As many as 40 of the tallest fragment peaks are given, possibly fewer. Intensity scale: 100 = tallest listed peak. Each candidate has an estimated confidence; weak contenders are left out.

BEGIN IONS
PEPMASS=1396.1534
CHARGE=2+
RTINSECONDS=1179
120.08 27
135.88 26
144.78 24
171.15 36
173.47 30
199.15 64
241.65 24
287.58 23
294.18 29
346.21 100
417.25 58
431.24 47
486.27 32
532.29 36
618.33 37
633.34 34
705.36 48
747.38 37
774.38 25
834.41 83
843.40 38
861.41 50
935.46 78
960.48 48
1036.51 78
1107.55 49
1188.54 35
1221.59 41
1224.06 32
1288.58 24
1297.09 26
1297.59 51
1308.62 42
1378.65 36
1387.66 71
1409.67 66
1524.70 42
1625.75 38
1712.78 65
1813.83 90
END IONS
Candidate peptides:
  VVFASNSSSVTSTDTSNATTSNTTHFK [99%]
PTMs: none; Elemental formula: C116H183N33O47; Calculated monoisotopic mass: 2790.2944 Da; Matched intensity: 85%
Fragment annotation: 120.08 [imm(F)], 171.15 [a(2)], 199.15 [b(2)], 294.18 [y(2)], 346.21 [b(3)], 417.25 [b(4)], 431.24 [y(3)], 486.27 [b(5)-H2O], 532.29 [y(4)], 618.33 [b(6)], 633.34 [y(5)], 705.36 [b(7)], 747.38 [y(6)], 774.38 [b(8)-H2O], 834.41 [y(7)], 861.41 [b(9)-H2O], 935.46 [y(8)], 960.48 [b(10)-H2O], 1036.51 [y(9)], 1107.55 [y(10)], 1221.59 [y(11)], 1288.58 [y(25)-NH3++], 1297.09 [y(25)++], 1297.59 [y(25)++ isotope], 1308.62 [y(12)], 1387.66 [precursor-NH3++], 1409.67 [y(13)], 1524.70 [y(14)], 1625.75 [y(15)], 1712.78 [y(16)], 1813.83 [y(17)]

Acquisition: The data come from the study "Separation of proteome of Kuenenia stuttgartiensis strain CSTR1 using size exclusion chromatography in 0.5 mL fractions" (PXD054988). The sample originates from Candidatus Kuenenia stuttgartensis. Proteolysis: trypsin. Instrument and fragmentation method: Orbitrap Fusion, HCD.